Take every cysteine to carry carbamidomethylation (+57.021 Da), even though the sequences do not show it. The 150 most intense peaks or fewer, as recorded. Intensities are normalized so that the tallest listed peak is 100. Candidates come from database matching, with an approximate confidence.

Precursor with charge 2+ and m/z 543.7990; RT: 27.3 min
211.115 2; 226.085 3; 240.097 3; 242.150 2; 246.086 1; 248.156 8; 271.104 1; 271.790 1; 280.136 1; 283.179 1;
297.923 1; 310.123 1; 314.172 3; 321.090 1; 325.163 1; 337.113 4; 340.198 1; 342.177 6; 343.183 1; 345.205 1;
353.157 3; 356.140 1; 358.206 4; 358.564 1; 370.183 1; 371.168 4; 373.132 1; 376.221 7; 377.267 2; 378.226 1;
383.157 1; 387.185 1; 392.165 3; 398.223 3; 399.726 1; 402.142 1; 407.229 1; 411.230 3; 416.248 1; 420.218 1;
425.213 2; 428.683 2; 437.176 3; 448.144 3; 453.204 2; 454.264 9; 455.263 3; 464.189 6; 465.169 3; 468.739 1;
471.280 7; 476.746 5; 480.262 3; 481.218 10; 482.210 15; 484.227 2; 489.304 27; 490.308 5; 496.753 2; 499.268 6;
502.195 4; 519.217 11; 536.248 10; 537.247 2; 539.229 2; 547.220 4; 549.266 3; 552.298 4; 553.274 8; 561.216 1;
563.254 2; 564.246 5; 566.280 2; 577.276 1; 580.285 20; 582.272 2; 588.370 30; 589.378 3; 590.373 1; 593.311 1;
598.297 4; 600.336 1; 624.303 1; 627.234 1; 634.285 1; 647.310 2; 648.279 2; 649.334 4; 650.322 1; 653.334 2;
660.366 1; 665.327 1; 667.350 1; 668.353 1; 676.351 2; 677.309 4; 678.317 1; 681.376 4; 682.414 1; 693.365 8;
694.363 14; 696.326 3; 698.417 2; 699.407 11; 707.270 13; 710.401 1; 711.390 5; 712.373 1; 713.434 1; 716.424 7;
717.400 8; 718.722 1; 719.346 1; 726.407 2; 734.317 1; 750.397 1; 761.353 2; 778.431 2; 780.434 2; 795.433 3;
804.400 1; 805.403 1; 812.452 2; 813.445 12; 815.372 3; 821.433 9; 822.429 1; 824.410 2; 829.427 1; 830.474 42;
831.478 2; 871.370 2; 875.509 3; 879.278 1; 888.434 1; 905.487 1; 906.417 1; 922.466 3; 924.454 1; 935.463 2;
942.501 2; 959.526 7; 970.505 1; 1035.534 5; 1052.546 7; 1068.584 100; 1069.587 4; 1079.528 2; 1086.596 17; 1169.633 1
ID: QQNQVLQTK [0.99]
Mods: none; Theoretical neutral mass: 1085.5829 Da; Error: +0.5 ppm; Intensity explained: 41%; Bond coverage: 6 of 8; Precursor neutral mass: 1085.583 Da; Residues whose order the peaks leave open: T8-K9
Ions assigned: 248.156 = y2 +TK, 376.221 = y3 +Q, 489.304 = y4 +L, 588.370 = y5 +V, 716.424 = y6 +Q, 830.474 = y7 +N, 371.168 = b3 +QQN, 598.297 = b5 +QV, 711.390 = b6 +L, 358.206 = y3-H2O, 698.417 = y6-H2O, 699.407 = y6-NH3, 812.452 = y7-H2O, 813.445 = y7-NH3, 407.229 = y7-NH3^2, 240.097 = b2-NH3, 353.157 = b3-H2O, 481.218 = b4-H2O, 580.285 = b5-H2O, 693.365 = b6-H2O, 694.363 = b6-NH3, 821.433 = b7-H2O, 922.466 = b8-H2O, 1086.596 = precursor, 342.177 = int. NQV, 455.263 = int. NQVL, 343.183 = int. NQV isotope, 490.308 = y4 isotope, 589.378 = y5 isotope, 822.429 = b7-H2O isotope, 831.478 = y7 isotope

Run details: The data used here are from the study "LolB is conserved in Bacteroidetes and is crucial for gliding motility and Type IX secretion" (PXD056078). Species of origin: Flavobacterium johnsoniae. Digestion of the proteins employed trypsin. Run on timsTOF Pro.